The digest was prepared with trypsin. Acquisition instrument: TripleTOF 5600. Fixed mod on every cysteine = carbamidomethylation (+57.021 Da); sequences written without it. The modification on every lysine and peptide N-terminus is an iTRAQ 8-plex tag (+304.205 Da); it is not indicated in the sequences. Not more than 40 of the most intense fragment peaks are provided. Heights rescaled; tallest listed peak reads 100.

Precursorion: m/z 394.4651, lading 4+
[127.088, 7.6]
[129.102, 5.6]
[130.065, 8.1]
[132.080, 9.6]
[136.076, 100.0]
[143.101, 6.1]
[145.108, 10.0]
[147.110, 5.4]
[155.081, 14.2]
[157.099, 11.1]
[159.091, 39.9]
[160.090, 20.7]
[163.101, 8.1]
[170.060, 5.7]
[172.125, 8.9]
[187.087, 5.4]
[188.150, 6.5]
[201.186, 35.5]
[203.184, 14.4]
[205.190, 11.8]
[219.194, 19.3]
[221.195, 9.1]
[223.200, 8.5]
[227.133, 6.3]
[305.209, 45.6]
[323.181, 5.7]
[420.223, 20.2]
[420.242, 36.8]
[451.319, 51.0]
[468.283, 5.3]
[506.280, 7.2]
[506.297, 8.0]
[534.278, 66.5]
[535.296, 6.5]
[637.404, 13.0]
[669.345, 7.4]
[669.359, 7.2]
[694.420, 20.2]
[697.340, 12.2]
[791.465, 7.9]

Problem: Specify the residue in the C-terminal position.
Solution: Lysine, K.

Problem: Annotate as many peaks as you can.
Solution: y1 451.319 | y2 637.404 | y3 694.420 | y4 791.465 | b1 420.242 | b2 534.278 | b3 697.340 | a2 506.280 | a3 669.345 | int PG-CO 127.088 | int PG 155.081 | imm. Y 136.076 | imm. W 159.091

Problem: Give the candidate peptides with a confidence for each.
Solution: DNYSPGWK - near certain